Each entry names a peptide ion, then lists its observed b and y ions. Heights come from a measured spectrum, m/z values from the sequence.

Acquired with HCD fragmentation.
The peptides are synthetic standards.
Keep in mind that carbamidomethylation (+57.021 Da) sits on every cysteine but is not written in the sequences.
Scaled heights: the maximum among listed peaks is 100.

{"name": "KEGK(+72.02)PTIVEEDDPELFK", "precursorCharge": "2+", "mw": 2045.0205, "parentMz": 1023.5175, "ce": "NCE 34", "mass_to_charge": [147.113,294.181,315.166,407.265,515.282,612.335,633.361,748.388,826.467,863.415,925.535,1121.500,1220.568,1413.674,1531.753], "ab": [33,46,13,22,13,8,100,14,8,9,9,14,13,28,34], "assignment": ["y1","y2","b3","y3","b4","b5","y5","y6","b7","y7","b8","y9","y10","b12","y13"]}

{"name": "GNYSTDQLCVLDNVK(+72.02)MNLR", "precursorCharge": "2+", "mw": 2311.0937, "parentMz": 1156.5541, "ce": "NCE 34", "mass_to_charge": [172.072,175.119,288.203,402.246,533.286,733.403,832.471,946.514,1061.541,1174.625,1273.693], "ab": [35,100,24,26,35,34,22,69,31,65,29], "assignment": ["b2","y1","y2","y3","y4","y5","y6","y7","y8","y9","y10"]}

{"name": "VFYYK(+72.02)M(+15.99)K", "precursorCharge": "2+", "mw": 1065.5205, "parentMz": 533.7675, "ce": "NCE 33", "mass_to_charge": [147.113,247.144,294.148,387.197,410.699,484.233,494.264,657.328,773.387,820.391,967.459], "ab": [43,50,41,7,9,12,43,59,8,100,35], "assignment": ["y1","b2","y2","b5++","y5++","y6++","y3","y4","b5","y5","y6"]}

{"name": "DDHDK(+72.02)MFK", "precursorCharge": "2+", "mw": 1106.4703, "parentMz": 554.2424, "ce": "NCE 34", "mass_to_charge": [147.113,231.061,294.181,342.135,368.120,425.222,439.215,483.147,496.729,625.338,683.263,740.365,814.304,877.424,961.372], "ab": [77,2,49,8,29,17,64,39,16,18,100,46,43,10,9], "assignment": ["y1","b2","y2","b5++","b3","y3","y6++","b4","y7++","y4","b5","y5","b6","y6","b7"]}

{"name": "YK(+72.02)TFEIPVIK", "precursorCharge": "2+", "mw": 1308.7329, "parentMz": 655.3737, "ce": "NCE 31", "mass_to_charge": [147.113,260.197,359.265,364.187,423.260,456.318,465.234,476.245,569.402,573.842,582.321,612.303,698.445,741.345,845.513,854.429,946.561,1146.677], "ab": [43,38,5,45,1,100,14,5,14,10,2,1,17,7,29,8,83,5], "assignment": ["y1","y2","y3","b2","y7++","y4","b3","b7++","y5","y9++","b9++","b4","y6","b5","y7","b6","y8","y9"]}

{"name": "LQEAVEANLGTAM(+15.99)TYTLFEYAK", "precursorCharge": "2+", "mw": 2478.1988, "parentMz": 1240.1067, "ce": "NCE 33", "mass_to_charge": [147.113,218.150,242.150,371.193,381.213,442.230,510.256,657.324,770.408,871.456,1034.519,1197.611], "ab": [25,29,100,70,28,52,31,49,31,35,63,70], "assignment": ["y1","y2","b2","b3","y3","b4","y4","y5","y6","y7","y8","b12"]}

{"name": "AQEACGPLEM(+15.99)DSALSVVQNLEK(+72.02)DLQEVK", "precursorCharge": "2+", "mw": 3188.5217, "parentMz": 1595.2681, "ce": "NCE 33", "mass_to_charge": [616.366,731.393,931.509,1415.738,1514.806,1700.906], "ab": [69,58,91,97,86,100], "assignment": ["y5","y6","y7","y11","y12","y14"]}

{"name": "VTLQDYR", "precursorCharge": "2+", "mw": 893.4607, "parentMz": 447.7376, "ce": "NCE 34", "mass_to_charge": [175.119,201.123,338.182,453.209,581.268,694.352,795.400], "ab": [23,17,100,16,42,60,45], "assignment": ["y1","b2","y2","y3","y4","y5","y6"]}

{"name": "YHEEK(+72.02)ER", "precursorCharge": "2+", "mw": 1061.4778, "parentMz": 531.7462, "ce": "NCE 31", "mass_to_charge": [175.119,301.130,304.162,380.169,430.172,444.690,450.215,504.278,559.215,633.320,759.331,762.363,888.373,899.422], "ab": [17,63,4,1,11,1,100,10,1,24,2,92,1,6], "assignment": ["y1","b2","y2","b5++","b3","b6++","y6++","y3","b4","y4","b5","y5","b6","y6"]}

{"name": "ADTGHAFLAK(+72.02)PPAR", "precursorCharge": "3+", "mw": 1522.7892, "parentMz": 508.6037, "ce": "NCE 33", "mass_to_charge": [172.108,175.119,187.071,220.634,246.156,320.692,343.209,440.262,482.199,553.237,590.335,591.301,640.378,700.305,711.415,813.389,824.499,884.426,971.567,1042.604,1084.542], "ab": [1,14,2,17,2,3,20,100,7,14,1,2,11,15,7,19,3,16,3,3,1], "assignment": ["y3++","y1","b2","y4++","y2","y5++","y3","y4","b5","b6","y10++","b11++","y5","b7","y6","b8","y7","b9","y8","y9","b10"]}